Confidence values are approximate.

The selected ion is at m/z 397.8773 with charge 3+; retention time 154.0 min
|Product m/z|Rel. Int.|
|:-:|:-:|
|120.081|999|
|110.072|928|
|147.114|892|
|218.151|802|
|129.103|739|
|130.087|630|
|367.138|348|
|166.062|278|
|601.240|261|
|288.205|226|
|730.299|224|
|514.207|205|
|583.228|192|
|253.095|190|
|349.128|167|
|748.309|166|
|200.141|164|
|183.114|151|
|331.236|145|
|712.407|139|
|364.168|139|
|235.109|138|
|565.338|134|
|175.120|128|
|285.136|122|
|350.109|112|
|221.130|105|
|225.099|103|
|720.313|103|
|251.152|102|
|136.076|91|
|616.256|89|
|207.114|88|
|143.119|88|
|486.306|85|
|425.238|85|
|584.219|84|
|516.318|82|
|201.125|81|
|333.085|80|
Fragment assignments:
- 147.114: y1
- 218.151: y2
- 331.236: y3
- 565.338: y5
- 712.407: y6
- 425.238: y7++
- 129.103: y1-H2O
- 130.087: y1-NH3
- 201.125: y2-NH3
- 200.141: a2
- 207.114: internal FS-CO
- 225.099: internal DH-CO
- 235.109: internal FS
- 253.095: internal DH
- 285.136: internal HF
- 367.138: internal NDH
- 514.207: internal NDHF
- 110.072: immonium H
- 120.081: immonium F
Peptide call: LNDHFSFIAK, 99%
Chemical formula: C56H82N14O15
Calculated monoisotopic mass: 1190.6084 Da
Intensity explained: 70%
Measured neutral mass: 1190.610 Da
Order not fixed by the main ion series: L1-D3, S6-F7

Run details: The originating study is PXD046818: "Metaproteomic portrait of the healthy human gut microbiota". Fecal samples from existing datasets; LC-MS/MS data-dependent label-free acquisition on Orbitrap instruments, no subcellular or offline peptide fractionation; preparation per original studies. The sample: organism: human gut metagenome; material: feces; clinical group: healthy. Protease for the digest: trypsin. Instrument: orbitrap (fragmentation by HCD).